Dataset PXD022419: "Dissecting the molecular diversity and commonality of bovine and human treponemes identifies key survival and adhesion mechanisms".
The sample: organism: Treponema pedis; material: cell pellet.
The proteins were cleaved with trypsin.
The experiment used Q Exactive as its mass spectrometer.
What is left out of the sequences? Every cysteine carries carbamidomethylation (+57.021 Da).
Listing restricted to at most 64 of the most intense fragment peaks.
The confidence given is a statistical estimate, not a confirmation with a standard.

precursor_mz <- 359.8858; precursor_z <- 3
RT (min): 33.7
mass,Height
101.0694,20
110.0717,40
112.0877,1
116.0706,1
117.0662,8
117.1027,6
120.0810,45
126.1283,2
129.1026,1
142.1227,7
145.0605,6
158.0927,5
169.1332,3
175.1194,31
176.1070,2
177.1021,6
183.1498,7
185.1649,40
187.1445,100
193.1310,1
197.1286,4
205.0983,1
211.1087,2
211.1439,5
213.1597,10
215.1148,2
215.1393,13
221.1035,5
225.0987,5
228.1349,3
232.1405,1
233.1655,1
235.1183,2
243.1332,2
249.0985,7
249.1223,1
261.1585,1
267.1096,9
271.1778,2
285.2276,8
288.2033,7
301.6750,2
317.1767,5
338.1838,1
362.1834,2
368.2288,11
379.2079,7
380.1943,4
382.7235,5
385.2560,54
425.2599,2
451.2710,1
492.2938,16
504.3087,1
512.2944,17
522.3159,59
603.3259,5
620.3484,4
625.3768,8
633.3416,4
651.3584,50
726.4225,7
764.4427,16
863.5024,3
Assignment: TLVIEHPIR
Conf.: firm, 99%
Runners-up: n/a
Modified residues: none; Calculated monoisotopic mass: 1076.6342 Da; Precursor error: +1.2 ppm
Fragment ions: 175.1194: y1 +R, 288.2033: y2 +I, 385.2560: y3 +P, 193.1310: y3^2, 522.3159: y4 +H, 651.3584: y5 +E, 764.4427: y6 +I, 382.7235: y6^2, 215.1393: b2 +TL, 158.0927: y1-17, 271.1778: y2-17, 368.2288: y3-17, 504.3087: y4-18, 633.3416: y5-18, 317.1767: y5-18^2, 197.1286: b2-18, 187.1445: a2, 183.1498: internal PI-28, 185.1649: internal LV-28, 211.1439: internal PI, 213.1597: internal LV, 235.1183: internal HP, 243.1332: internal IE, 249.0985: internal EH-18, 267.1096: internal EH, 362.1834: internal IEH-18, 380.1943: internal IEH, 110.0717: H immonium, 112.0877: R-17 immonium
Probably mixed in: SGGFTISHLR (3+, m/z 358.86): 145.0605: b2, 425.2599: y3, 512.2944: y4, 625.3768: y5, 726.4225: y6